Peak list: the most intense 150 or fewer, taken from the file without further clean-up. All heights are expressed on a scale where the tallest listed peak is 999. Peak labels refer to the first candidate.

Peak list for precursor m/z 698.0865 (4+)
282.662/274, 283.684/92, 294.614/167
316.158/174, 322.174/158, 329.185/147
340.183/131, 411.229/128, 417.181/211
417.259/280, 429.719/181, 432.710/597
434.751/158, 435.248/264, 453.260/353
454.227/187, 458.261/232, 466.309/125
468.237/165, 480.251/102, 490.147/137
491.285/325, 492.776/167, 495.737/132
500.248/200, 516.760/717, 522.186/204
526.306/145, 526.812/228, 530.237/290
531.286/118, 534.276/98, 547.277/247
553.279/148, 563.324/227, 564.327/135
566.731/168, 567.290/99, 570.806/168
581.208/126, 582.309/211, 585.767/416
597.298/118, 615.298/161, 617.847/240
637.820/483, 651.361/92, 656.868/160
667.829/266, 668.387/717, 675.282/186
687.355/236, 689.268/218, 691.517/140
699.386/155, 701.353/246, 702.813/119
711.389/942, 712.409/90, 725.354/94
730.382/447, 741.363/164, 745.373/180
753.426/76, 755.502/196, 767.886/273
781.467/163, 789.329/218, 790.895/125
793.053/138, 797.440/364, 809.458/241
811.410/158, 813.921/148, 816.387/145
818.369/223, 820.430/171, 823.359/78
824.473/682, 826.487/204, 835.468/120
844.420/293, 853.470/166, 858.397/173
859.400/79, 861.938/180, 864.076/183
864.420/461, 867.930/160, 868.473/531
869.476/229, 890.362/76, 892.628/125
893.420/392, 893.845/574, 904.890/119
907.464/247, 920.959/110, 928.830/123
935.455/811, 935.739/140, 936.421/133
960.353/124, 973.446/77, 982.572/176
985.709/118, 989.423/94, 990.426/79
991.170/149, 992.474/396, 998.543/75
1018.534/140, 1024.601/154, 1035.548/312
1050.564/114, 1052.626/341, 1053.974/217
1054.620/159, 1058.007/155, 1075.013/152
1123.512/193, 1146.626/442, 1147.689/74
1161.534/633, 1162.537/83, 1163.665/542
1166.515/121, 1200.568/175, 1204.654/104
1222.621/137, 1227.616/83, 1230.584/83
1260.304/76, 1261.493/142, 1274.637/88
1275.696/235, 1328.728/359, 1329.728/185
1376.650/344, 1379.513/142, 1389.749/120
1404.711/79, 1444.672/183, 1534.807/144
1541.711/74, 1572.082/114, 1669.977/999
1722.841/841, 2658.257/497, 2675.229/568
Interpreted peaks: y3-H2O at 329.185, y8^2+ at 434.751, y9^2+ at 491.285, y10^2+ at 526.812, b5 at 530.237, y7 at 797.440, y15^2+ at 844.420, b8 at 858.397, b8 iso1 at 859.400, y8 at 868.473, y8 iso1 at 869.476, b16^2+ at 904.890, b9 at 989.423, b9 iso1 at 990.426, y10 at 1052.626, y12 at 1328.728, y12 iso1 at 1329.728, y24-H2O at 2658.257
Proposed peptide: LSDVDRDGMLDDEEFALASHLIEAK
P(correct): 0.90
Modified residues: none | Precursor mass error: -2.0 ppm | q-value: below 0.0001 | Protein's organism: Homo sapiens | Observed mass: 2788.317 Da

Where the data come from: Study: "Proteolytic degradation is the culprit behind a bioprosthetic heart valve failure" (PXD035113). Organism of origin: Homo sapiens. Peptides were generated by digestion with trypsin. Spectra from maXis.